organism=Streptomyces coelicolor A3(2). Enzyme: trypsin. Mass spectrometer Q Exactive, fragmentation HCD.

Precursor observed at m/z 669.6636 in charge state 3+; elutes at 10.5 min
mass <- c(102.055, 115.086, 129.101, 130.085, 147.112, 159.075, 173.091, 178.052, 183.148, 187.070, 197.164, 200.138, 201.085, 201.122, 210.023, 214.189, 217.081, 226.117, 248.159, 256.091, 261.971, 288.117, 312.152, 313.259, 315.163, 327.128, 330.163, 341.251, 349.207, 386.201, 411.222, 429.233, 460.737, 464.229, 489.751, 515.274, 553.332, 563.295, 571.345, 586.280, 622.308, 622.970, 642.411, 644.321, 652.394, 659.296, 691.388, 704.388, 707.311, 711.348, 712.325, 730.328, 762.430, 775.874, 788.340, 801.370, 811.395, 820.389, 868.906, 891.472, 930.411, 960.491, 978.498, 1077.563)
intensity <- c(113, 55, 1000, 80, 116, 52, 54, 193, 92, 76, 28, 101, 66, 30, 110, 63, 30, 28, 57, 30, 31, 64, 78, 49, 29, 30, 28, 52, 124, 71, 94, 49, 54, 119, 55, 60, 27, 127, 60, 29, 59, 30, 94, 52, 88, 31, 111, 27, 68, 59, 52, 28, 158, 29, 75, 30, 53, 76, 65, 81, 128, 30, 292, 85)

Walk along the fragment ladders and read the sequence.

The precursor sits at m/z 669.6636 with charge 3+, so the neutral mass is 2005.969 Da.

Series: y; read from: C-terminus; start: water plus a proton (19.018):
y1 147.112: +128.094 = K
y2 248.159: +101.047 = T
y3 349.207: +101.048 = T
y4 464.229: +115.022 = D
y5 563.295: +99.066 = V
y6 691.388: +128.093 = K
y7 762.430: +71.042 = A
y8 891.472: +129.042 = E
y9 978.498: +87.026 = S
y10 1077.563: +99.065 = V
Subtract the last y ion from the whole peptide (MH+): 929.41 = a gap of unknown composition

b series | from N-terminus | start H+ (1.007):
b ion 386.201: +385.194 = a gap of unknown composition
b ion 586.280: +200.079 = a gap consistent with A + E
b ion 730.328: +144.048 = a gap consistent with G + S
b ion 801.370: +71.042 = A
b ion 930.411: +129.041 = E

Result: {385.194}{200.079}{144.048}AEVSEAKVDTTK, incomplete where a mass is shown.

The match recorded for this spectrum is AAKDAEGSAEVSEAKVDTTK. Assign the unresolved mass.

Gap 385.194 -> AAKD (385.196)
Gap 200.079 -> AE (200.080)
Gap 144.048 -> GS (144.053)
Its calculated mass is 2005.980 Da, and the precursor gives 2005.969.

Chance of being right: 0.99
Peaks accounted for: 147.112 [y1+]; 248.159 [y2+]; 349.207 [y3+]; 464.229 [y4+]; 563.295 [y5+]; 691.388 [y6+]; 762.430 [y7+]; 891.472 [y8+]; 978.498 [y9+]; 489.751 [y9++]; 1077.563 [y10+]; 711.348 [y14++]; 775.874 [y15++]; 811.395 [y16++]; 868.906 [y17++]; 622.308 [y18+++]; 386.201 [b4+]; 586.280 [b6+]; 730.328 [b8+]; 801.370 [b9+]; 930.411 [b10+]; 129.101 [y1-H2O+]; 130.085 [y1-NH3+]; 960.491 [y9-H2O+]; 712.325 [b8-H2O+]; 115.086 [a2+]; 288.117 [int. SAE]; 315.163 [int. AKD]; 102.055 [imm(E)]